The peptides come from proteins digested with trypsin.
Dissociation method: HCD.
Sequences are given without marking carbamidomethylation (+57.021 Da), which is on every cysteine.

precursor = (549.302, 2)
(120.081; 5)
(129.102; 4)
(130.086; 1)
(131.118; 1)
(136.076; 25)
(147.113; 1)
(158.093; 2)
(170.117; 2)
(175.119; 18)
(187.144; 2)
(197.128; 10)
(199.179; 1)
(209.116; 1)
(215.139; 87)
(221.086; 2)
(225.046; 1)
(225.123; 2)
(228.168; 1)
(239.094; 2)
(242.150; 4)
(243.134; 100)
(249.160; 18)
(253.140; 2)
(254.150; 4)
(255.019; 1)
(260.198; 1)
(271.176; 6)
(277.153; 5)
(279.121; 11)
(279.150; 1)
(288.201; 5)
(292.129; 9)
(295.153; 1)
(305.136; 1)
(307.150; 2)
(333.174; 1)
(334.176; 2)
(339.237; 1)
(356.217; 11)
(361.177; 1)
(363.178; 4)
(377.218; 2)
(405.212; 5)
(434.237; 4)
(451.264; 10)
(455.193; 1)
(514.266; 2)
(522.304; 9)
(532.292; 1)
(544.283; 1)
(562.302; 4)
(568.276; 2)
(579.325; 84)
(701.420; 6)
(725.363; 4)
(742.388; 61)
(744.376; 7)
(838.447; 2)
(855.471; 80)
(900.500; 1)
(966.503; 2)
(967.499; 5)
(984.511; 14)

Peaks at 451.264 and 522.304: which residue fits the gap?
With a residue mass of 71.037, alanine (A) matches the gap of 71.040.

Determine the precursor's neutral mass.
With 1.00728 as the proton mass, (m/z − 1.00728) × 2 = 1096.589 Da.

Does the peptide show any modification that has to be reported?
Yes, this peptide carries deamidation on Q2.

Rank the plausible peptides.
IQ(+0.98)LYGAYLR (99%)

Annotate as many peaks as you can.
243.134 [b2], 215.139 [a2], 579.325 [y5], 855.471 [y7], 742.388 [y6], 136.076 [imm Y], 249.160 [internal-LY-CO], 175.119 [y1], 984.511 [y8], 356.217 [b3], 451.264 [y3], 292.129 [internal-YGA], 522.304 [y4], 271.176 [y2-NH3], 277.153 [internal-LY], 288.201 [y2], 405.212 [internal-LYGA], 725.363 [y6-NH3], 434.237 [y3-NH3], 562.302 [y5-NH3], 334.176 [internal-LYG], 838.447 [y7-NH3], 158.093 [y1-NH3], 253.140 [y4-NH3++], 225.123 [b2-H2O], 455.193 [internal-YGAY]

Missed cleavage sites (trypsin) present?
No missed cleavages.

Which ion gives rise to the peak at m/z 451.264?
m/z 451.264: y3, the last 3 residues (YLR), charge 1+.